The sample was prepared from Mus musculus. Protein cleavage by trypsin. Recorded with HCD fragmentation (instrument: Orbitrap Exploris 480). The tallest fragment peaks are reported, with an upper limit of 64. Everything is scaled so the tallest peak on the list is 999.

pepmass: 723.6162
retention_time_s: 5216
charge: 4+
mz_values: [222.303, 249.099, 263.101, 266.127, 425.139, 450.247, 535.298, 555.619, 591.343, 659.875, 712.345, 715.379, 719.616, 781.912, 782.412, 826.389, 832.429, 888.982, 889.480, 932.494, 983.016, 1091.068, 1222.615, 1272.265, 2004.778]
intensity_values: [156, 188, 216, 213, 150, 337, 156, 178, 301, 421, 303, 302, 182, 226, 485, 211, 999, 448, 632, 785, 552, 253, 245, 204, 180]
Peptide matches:
  HQAIFDNTTSLTDEHLNPIRENLGR (confidence 90%)
PTMs: none
Formula: C123H195N39O42
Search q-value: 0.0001
Measured neutral mass: 2890.436 Da
Order not fixed by the main ion series: H1-Q2, A3-I4, F5-D6, D13-E14, L16-R25
Peak annotations: 249.099 is b_2-NH3+, 266.127 is b_2+, 450.247 is b_4+, 591.343 is y_10++, 659.875 is y_11++, 712.345 is b_6+, 781.912 is y_13++, 826.389 is b_7+, 832.429 is y_14++, 888.982 is y_15++, 889.480 is y_15++ iso1, 932.494 is y_16++, 983.016 is y_17++